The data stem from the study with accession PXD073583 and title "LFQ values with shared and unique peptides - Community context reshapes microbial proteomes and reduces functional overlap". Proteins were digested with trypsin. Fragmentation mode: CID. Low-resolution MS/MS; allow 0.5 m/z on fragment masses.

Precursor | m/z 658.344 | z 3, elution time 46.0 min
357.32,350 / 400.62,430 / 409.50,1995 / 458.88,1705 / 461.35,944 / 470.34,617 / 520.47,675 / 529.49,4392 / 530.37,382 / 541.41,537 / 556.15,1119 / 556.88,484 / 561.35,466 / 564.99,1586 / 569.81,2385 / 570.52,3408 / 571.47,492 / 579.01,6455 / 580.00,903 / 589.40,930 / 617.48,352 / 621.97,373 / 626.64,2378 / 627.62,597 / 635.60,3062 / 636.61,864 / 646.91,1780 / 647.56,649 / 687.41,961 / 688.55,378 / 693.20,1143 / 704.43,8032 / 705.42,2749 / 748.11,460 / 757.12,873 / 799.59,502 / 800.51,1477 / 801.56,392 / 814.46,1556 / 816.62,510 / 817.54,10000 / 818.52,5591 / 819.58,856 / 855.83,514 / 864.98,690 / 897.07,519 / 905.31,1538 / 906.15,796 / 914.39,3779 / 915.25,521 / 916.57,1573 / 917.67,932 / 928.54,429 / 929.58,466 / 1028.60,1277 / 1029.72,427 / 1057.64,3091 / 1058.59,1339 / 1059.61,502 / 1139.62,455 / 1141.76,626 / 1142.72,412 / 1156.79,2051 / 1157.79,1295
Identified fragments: none made
Rank 1: not identified
Measured neutral mass: 1972.010 Da